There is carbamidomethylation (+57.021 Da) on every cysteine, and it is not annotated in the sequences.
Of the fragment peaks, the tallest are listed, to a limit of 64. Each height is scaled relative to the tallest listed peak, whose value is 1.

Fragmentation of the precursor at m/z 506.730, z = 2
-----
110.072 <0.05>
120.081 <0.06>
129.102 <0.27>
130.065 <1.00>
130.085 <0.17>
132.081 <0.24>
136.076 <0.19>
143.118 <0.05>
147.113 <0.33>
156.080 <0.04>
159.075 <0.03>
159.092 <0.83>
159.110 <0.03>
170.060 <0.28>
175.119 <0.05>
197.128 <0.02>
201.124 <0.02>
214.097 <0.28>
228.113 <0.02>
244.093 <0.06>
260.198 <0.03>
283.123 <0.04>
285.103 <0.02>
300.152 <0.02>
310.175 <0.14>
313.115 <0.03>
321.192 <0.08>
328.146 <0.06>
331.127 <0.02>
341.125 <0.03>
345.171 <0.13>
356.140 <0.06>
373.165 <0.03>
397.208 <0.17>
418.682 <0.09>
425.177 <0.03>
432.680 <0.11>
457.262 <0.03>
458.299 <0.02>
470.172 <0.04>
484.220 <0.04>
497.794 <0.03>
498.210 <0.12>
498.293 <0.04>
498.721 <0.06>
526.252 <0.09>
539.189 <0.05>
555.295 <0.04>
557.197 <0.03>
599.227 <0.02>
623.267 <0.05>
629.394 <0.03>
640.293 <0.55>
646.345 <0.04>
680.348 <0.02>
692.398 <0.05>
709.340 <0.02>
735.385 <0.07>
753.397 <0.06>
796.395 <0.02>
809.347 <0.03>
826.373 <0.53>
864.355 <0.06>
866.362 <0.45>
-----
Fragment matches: 147.11 y1, 310.18 y2, 397.21 y3, 526.25 y4, 640.29 y5, 826.37 y6, 373.17 b2, 129.10 y1-18, 130.09 y1-17, 623.27 y5-17, 809.35 y6-17, 599.23 b4-17, 345.17 a2, 244.09 int(NE), 313.12 int(NES-18), 331.13 int(NES), 136.08 imm(Y), 159.09 imm(W)
Hits:
  WWNESYK (prob. 99%)
Modifications: none | Molecular formula: C49H61N11O13 | Matched intensity: 47%

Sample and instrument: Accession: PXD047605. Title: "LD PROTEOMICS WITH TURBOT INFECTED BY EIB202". Sample from Scophthalmus maximus. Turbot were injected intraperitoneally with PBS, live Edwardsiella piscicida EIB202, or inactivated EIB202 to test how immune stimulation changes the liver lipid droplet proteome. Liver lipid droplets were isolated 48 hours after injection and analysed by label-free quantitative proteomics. Sample conditions: material: liver lipid droplets; time: 48 hours post-injection; treatment: PBS injection (control). Protein digestion was performed with trypsin. For these measurements the instrument was Q Exactive HF and fragmentation was done by HCD.